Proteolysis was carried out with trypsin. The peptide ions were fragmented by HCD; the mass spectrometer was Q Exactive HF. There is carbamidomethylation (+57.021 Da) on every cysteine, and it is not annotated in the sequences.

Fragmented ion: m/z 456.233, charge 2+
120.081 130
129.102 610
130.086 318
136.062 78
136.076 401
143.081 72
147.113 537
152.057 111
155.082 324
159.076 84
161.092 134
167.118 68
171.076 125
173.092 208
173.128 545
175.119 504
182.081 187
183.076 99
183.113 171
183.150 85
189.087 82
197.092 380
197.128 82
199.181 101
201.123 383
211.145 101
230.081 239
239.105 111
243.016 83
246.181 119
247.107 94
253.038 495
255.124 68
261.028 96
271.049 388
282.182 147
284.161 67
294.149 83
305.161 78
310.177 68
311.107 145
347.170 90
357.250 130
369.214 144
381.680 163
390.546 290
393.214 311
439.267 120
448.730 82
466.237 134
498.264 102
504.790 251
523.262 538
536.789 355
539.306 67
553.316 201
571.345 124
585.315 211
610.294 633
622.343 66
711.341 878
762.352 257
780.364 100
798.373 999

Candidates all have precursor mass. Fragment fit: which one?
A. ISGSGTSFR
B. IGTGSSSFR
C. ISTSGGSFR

Pick C, ISTSGGSFR. Match counts for b and y ions: 4 for A, 2 for B and 7 for C.

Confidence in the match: high, 99%
Peak assignments:
* 120.081 = immonium F
* 173.128 = a2
* 175.119 = y1
* 183.113 = b2-H2O
* 201.123 = b2
* 284.161 = b3-H2O
* 305.161 = y2-NH3
* 347.170 = y7-H2O^2
* 466.237 = y4
* 523.262 = y5
* 610.294 = y6
* 711.341 = y7
* 780.364 = y8-H2O
* 798.373 = y8